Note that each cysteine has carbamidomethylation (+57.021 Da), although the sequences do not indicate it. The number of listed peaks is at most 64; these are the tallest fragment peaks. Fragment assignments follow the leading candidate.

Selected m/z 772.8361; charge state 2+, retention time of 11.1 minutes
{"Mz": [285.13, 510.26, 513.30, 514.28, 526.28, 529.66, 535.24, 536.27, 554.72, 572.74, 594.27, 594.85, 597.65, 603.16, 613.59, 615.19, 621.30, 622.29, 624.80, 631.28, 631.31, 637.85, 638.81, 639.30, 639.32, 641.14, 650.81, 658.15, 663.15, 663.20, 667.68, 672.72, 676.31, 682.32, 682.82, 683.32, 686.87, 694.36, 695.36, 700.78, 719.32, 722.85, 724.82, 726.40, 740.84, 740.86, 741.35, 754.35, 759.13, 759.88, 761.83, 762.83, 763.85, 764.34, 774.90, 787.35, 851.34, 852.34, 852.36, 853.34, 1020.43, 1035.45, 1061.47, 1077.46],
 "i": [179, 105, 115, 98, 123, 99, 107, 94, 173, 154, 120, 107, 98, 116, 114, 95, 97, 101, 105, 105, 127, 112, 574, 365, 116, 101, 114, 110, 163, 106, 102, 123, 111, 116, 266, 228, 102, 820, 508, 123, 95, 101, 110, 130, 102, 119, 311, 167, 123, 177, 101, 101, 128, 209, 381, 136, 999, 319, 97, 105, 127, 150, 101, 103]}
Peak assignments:
ion	m/z
y4	526.28
y6 +PA	694.36
y9 +PED	1035.45
b2 +M(ox)H	285.13
b4 +PQ	510.26
b7 +PED	851.34
b11²⁺	638.81
b6-NH3	719.32
parent-H2O²⁺	763.85
b7 isotope	852.34
Potential peptides:
  M(ox)HPQPEDPAKESY, probability 98%
Chemical formula: C66H97N17O24S
Monoisotopic mass: 1543.6613 Da
Intensity explained: 31%
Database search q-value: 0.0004
Source protein: S-arrestin (SAG, P10523)
Position in protein: 360-372
Order not fixed by the main ion series: M1-H2, P3-Q4, P5-D7, P8-A9, K10-E11, S12-Y13

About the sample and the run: This one is from Homo sapiens. Sample details: material: neural retina; clinical group: healthy (no visual impairment). The enzyme used for digestion was chymotrypsin. Instrument of acquisition: timsTOF Pro 2. Fragments were measured at unit resolution, so match them within 0.5 m/z.